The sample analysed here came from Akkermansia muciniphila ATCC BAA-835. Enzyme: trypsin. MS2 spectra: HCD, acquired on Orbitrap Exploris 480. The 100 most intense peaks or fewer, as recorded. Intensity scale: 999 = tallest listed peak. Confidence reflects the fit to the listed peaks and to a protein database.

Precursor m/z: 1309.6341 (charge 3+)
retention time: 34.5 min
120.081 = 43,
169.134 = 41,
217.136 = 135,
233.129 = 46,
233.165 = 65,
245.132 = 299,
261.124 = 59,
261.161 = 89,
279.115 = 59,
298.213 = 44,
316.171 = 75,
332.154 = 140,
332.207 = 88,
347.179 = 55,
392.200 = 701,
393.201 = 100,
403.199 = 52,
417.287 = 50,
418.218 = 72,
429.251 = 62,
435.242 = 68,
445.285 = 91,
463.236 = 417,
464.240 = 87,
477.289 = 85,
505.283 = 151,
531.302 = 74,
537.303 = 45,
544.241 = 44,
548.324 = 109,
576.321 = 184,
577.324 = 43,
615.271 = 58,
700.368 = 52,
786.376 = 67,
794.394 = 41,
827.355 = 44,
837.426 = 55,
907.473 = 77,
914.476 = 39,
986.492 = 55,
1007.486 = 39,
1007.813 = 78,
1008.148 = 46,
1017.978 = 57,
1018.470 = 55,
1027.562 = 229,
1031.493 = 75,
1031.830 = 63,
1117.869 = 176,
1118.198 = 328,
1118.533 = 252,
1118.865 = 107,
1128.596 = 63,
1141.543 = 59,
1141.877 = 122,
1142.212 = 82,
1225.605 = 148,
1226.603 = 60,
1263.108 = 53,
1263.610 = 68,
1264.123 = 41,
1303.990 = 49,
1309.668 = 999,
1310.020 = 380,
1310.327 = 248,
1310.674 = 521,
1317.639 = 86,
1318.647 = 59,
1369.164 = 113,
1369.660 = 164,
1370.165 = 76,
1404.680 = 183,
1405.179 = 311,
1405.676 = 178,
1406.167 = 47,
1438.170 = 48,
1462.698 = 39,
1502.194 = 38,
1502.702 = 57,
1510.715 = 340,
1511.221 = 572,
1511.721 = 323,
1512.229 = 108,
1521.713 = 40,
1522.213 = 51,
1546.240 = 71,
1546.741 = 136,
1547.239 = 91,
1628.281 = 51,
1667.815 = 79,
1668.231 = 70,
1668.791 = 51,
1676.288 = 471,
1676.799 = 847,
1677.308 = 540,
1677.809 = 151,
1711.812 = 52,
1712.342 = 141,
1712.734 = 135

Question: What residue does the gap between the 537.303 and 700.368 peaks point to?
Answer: For a gap of 163.065, the match is tyrosine (Y), with residue mass 163.063.

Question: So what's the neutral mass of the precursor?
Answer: M = (m/z − 1.00728) × 3 = 3925.880 Da.

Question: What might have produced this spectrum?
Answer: IMFLAPYAPDAPDFSKKPYTGNGGYPQYHYNIYK - 99%

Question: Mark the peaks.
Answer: y4 (537.303), y5 (700.368), y6 (837.426), y9 (1225.605), y17++ (1017.978), y21++ (1263.108), y23++ (1369.164), y24++ (1404.680), y26++ (1510.715), y27++ (1546.240), y29++ (1676.288), y30++ (1711.812), b2 (245.132), b3 (392.200), b4 (505.283), b5 (576.321), b8 (907.473), b18-H2O++ (986.492), a2 (217.136), a4 (477.289), a5 (548.324), int(PY-CO) (233.129), int(FL-CO) (233.165), int(PY) (261.124), int(FL) (261.161), int(MF) (279.115), int(APYA) (403.199), int(FLAP) (429.251), int(MFLA) (463.236), int(PYAPD) (544.241), immonium F (120.081), b3 iso1 (393.201), int(MFLA) iso1 (464.240), b5 iso1 (577.324), y9 iso1 (1226.603), y21++ iso1 (1263.610), y23++ iso1 (1369.660), y23++ iso2 (1370.165), y24++ iso1 (1405.179), y24++ iso2 (1405.676), y24++ iso3 (1406.167), y26++ iso1 (1511.221), y26++ iso2 (1511.721), y26++ iso3 (1512.229), y27++ iso1 (1546.741), y27++ iso2 (1547.239), y29++ iso1 (1676.799), y29++ iso2 (1677.308), y29++ iso3 (1677.809)

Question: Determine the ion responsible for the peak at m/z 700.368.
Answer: The m/z 700.368 peak is y5, meaning the last 5 residues (YNIYK), charge 1+.